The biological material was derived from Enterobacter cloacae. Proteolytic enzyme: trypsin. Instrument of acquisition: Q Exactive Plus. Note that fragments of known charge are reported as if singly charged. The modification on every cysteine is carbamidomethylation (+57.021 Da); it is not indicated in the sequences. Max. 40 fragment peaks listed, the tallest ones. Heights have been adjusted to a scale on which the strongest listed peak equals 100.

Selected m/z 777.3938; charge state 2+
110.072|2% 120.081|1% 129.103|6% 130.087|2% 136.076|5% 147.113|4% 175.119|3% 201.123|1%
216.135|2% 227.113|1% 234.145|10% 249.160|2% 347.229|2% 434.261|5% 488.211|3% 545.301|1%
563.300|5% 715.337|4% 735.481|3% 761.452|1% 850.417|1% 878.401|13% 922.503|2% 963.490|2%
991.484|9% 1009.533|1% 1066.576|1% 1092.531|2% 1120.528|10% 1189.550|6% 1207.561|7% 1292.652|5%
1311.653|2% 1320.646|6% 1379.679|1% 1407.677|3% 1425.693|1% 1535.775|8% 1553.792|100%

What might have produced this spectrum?
SREDINYIESLSK (secure)

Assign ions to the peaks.
129.10 y1-H2O, 130.09 y1-NH3, 136.08 imm. Y, 147.11 y1, 201.12 SL internal, 216.14 y2-H2O, 227.11 b2-NH3, 234.15 y2, 347.23 y3, 434.26 y4, 488.21 b4, 563.30 y5, 715.34 b6, 878.40 b7, 963.49 a8, 991.48 b8, 1066.58 y9, 1092.53 a9, 1120.53 b9, 1189.55 b10-H2O, 1207.56 b10, 1292.65 a11, 1320.65 b11, 1379.68 a12, 1407.68 b12, 1553.79 prec

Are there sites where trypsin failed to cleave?
1 skipped, after R2.

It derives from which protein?
Uncharacterized protein (HWQ14_02115, A0A7H8U9J0), residues 182 to 194.